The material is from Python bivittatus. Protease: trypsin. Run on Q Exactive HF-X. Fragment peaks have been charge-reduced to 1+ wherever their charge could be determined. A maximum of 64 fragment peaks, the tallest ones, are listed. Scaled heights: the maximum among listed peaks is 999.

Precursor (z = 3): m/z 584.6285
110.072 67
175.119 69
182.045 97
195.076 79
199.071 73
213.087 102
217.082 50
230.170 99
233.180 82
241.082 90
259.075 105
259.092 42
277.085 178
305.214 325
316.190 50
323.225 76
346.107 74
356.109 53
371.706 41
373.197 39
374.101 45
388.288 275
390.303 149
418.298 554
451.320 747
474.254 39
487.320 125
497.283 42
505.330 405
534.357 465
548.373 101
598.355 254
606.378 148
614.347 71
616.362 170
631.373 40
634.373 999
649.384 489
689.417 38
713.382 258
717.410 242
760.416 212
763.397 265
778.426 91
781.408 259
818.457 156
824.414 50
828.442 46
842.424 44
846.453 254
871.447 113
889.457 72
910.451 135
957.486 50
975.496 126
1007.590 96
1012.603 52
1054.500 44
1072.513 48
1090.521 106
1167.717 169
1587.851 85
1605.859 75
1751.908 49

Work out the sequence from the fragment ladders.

The 3+ precursor at m/z 584.6285 corresponds to a neutral mass of 1750.864 Da.

From the C-terminus, the y series, with water plus one proton (19.018) as its origin:
y1 451.320: +432.302 = K(+304.21)
y2 598.355: +147.035 = M(+15.99)
y3 713.382: +115.027 = D
y4 842.424: +129.042 = E
Going from the last y ion to the whole peptide (MH+): 909.45 = a gap that this step does not resolve

b ladder, read from the N-terminal end, beginning with a proton (1.007):
b1 418.298: +417.291 = L/I with the terminal +304.21
b2 505.330: +87.032 = S
b3 634.373: +129.043 = E
b4 781.408: +147.035 = M(+15.99)
b5 910.451: +129.043 = E

The matched peptide is [+304.2071]-LSEM[+15.9949]EEDM[+15.9949]K[+304.2071], calculated mass 1750.861 Da. These steps cannot tell L from I.

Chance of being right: 0.99
Assigned peaks:
m/z 451.320: y1
m/z 598.355: y2
m/z 713.382: y3
m/z 842.424: y4
m/z 418.298: b1
m/z 505.330: b2
m/z 634.373: b3
m/z 781.408: b4
m/z 910.451: b5
m/z 534.357: y2-CH4SO
m/z 649.384: y3-CH4SO
m/z 778.426: y4-CH4SO
m/z 824.414: y4-H2O
m/z 1054.500: y6-CH4SO
m/z 487.320: b2-H2O
m/z 616.362: b3-H2O
m/z 717.410: b4-CH4SO
m/z 763.397: b4-H2O
m/z 846.453: b5-CH4SO
m/z 975.496: b6-CH4SO
m/z 1090.521: b7-CH4SO
m/z 390.303: a1
m/z 606.378: a3
m/z 199.071: int SE-H2O
m/z 217.082: int SE
m/z 241.082: int EE-H2O
m/z 259.075: int EM[+15.9949]-H2O
m/z 259.092: int EE
m/z 277.085: int EM[+15.9949]
m/z 305.214: whole tag